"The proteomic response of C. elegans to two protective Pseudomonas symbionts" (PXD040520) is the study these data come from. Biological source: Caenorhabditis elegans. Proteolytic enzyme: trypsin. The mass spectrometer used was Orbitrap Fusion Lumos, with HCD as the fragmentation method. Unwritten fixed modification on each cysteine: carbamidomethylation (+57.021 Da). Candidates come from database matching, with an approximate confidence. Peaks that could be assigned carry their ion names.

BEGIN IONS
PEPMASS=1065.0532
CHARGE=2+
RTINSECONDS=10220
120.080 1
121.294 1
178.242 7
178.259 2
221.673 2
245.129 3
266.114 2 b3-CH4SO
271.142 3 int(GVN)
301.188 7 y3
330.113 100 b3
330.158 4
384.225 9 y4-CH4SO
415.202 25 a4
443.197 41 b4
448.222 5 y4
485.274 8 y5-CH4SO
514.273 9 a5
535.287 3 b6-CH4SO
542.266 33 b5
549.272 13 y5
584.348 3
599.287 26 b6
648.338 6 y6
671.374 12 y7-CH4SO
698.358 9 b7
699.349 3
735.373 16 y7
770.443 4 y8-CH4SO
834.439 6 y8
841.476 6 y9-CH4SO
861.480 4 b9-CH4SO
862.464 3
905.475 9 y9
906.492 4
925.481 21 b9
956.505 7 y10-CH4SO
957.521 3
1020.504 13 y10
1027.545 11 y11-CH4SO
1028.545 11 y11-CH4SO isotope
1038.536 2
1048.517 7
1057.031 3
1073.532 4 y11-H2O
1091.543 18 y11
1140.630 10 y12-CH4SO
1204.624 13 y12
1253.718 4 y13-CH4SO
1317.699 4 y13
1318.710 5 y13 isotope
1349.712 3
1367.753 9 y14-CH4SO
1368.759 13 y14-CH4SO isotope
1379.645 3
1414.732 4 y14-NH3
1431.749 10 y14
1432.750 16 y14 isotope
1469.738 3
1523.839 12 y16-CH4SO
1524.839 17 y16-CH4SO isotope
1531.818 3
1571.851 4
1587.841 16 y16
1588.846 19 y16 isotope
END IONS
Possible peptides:
1. (-17.03)-QAM(+15.99)LVGVNLLADAVSVTM(+15.99)GPK 0.99
Modifications: cyclisation to pyroglutamate on the N-terminus, oxidation on M3 and oxidation on M18
Chemical formula: C92H157N23O30S2
Monoisotopic mass: 2128.0908 Da
Mass error: +0.5 ppm
Matched intensity: 90%
Backbone bonds with an ion: 16 of 20
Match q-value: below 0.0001
Species: Caenorhabditis elegans